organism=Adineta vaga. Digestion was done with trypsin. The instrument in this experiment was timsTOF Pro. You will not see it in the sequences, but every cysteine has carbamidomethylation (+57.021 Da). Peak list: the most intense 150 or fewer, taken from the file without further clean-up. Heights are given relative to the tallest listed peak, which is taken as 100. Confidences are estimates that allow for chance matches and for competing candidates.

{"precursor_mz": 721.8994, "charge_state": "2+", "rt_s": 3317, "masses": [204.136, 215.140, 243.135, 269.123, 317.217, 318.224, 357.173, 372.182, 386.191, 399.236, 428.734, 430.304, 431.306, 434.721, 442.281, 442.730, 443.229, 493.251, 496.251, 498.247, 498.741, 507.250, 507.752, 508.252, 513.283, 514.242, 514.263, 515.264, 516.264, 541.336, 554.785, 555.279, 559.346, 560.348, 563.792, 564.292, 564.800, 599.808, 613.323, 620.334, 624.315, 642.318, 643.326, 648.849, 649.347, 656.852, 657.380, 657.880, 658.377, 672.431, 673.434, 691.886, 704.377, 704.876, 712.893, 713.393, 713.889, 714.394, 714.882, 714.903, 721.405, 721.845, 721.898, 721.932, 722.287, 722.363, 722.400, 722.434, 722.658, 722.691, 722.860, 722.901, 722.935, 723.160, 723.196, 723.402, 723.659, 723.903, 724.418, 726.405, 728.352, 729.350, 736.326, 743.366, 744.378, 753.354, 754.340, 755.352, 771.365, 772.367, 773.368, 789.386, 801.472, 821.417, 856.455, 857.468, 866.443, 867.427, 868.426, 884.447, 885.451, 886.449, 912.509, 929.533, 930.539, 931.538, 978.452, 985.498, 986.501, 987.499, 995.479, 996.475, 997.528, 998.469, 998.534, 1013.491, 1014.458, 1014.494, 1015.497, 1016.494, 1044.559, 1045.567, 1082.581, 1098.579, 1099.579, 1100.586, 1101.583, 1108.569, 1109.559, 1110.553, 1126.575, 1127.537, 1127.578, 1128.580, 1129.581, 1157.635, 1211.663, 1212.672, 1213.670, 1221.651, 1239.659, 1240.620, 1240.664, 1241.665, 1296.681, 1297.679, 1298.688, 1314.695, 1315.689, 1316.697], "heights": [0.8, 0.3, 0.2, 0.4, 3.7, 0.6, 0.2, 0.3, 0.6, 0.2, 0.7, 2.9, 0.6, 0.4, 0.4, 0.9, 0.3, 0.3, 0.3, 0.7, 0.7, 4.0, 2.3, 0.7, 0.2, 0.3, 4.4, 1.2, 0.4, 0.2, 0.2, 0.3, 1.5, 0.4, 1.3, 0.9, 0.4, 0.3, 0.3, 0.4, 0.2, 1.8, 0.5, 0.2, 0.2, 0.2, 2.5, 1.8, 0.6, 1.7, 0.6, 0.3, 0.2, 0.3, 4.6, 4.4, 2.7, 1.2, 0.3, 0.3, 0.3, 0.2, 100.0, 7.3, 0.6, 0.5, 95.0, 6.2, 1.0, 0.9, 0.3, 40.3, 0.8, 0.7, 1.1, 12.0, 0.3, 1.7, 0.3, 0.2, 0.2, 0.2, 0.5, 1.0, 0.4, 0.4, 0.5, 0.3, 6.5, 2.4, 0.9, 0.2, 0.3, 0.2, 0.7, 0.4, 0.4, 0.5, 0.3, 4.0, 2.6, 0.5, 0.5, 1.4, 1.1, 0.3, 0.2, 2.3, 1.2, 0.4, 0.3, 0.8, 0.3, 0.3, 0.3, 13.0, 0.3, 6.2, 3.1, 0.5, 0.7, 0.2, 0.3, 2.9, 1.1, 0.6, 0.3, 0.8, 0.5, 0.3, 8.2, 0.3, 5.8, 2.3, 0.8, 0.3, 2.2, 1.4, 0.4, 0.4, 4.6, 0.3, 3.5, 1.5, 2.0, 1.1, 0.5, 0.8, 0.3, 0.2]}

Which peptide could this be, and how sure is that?
ERLDQELELIGK
Match confidence: high, 99%

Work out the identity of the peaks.
204.136 (y(2)), 215.140 (internal EL-CO), 243.135 (internal EL), 269.123 (b(2)-NH3), 317.217 (y(3)), 318.224 (y(3) iso1), 399.236 (b(3)), 430.304 (y(4)), 431.306 (y(4) iso1), 442.730 (b(7)++), 443.229 (b(7)++ iso1), 496.251 (b(4)-H2O), 498.247 (b(8)-H2O++), 498.741 (b(8)-NH3++), 507.250 (b(8)++), 507.752 (b(8)++ iso1), 508.252 (b(8)++ iso2), 513.283 (internal RLDQ), 514.263 (b(4)), 515.264 (b(4) iso1), 516.264 (b(4) iso2), 541.336 (y(5)-H2O), 554.785 (b(9)-H2O++), 555.279 (b(9)-NH3++), 559.346 (y(5)), 560.348 (y(5) iso1), 563.792 (b(9)++), 564.292 (b(9)++ iso1), 620.334 (b(10)++), 624.315 (b(5)-H2O), 642.318 (b(5)), 643.326 (b(5) iso1), 648.849 (b(11)++), 649.347 (b(11)++ iso1), 657.380 (y(11)++), 657.880 (y(11)++ iso1), 658.377 (y(11)++ iso2), 672.431 (y(6)), 673.434 (y(6) iso1), 712.893 (p-H2O++), 713.393 (p-H2O++ iso1), 713.889 (p-H2O++ iso2), 714.394 (p-H2O++ iso3), 721.898 (p++), 743.366 (a(6)), 753.354 (b(6)-H2O), 754.340 (b(6)-NH3), 771.365 (b(6)), 772.367 (b(6) iso1), 773.368 (b(6) iso2), 801.472 (y(7)), 856.455 (a(7)), 866.443 (b(7)-H2O), 867.427 (b(7)-NH3), 868.426 (b(7)-NH3 iso1), 884.447 (b(7)), 885.451 (b(7) iso1), 886.449 (b(7) iso2), 912.509 (y(8)-NH3), 929.533 (y(8)), 930.539 (y(8) iso1), 931.538 (y(8) iso2), 985.498 (a(8)), 986.501 (a(8) iso1), 987.499 (a(8) iso2), 995.479 (b(8)-H2O), 1013.491 (b(8)), 1014.494 (b(8) iso1), 1015.497 (b(8) iso2), 1016.494 (b(8) iso3), 1044.559 (y(9)), 1045.567 (y(9) iso1), 1098.579 (a(9)), 1099.579 (a(9) iso1), 1100.586 (a(9) iso2), 1101.583 (a(9) iso3), 1108.569 (b(9)-H2O), 1109.559 (b(9)-NH3), 1110.553 (b(9)-NH3 iso1), 1126.575 (b(9)), 1127.578 (b(9) iso1), 1128.580 (b(9) iso2), 1129.581 (b(9) iso3), 1157.635 (y(10)), 1211.663 (a(10)), 1212.672 (a(10) iso1), 1213.670 (a(10) iso2), 1221.651 (b(10)-H2O), 1239.659 (b(10)), 1240.664 (b(10) iso1), 1241.665 (b(10) iso2), 1296.681 (b(11)), 1297.679 (b(11) iso1), 1298.688 (b(11) iso2)

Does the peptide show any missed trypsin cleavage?
Yes; the enzyme missed 1, after R2.

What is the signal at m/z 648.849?
Peak m/z 648.849 -> b(11)++: the first 11 residues (ERLDQELELIG), charge 2+.